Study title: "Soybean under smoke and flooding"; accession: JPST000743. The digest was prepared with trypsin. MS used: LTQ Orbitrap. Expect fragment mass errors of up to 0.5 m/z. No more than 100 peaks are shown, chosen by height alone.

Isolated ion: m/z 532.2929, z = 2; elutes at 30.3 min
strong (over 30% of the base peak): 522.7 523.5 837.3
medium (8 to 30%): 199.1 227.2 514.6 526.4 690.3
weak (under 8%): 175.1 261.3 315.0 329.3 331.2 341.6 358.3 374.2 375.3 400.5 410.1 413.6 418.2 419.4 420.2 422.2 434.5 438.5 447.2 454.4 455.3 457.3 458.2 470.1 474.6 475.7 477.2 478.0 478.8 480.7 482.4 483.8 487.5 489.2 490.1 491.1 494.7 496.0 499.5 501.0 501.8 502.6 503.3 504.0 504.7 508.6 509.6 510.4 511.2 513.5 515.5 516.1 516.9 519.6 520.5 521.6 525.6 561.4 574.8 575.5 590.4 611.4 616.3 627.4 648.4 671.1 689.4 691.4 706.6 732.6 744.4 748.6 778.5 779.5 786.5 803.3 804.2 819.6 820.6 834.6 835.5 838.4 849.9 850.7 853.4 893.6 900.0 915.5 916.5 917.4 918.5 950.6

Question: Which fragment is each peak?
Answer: [(375.3, "y(3) +NNK"), (690.3, "y(6) +DTV"), (837.3, "y(7) +F"), (950.6, "y(8) +L"), (227.2, "b(2) +IL"), (374.2, "b(3) +F"), (489.2, "b(4) +D"), (590.4, "b(5) +T"), (689.4, "b(6) +V"), (917.4, "b(8) +NN"), (199.1, "a(2)"), (523.5, "prec-H2O++"), (490.1, "b(4) M+1"), (691.4, "y(6) M+1"), (838.4, "y(7) M+1")]

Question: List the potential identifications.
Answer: ILFDTVNNK
Certainty: secure

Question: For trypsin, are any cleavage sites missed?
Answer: No site was missed.

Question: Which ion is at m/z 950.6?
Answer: m/z: 950.6 | Ion: y(8) | Description: the last 8 residues (LFDTVNNK), charge 1+

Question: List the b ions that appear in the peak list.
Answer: b2, b3, b4, b5, b6 and b8.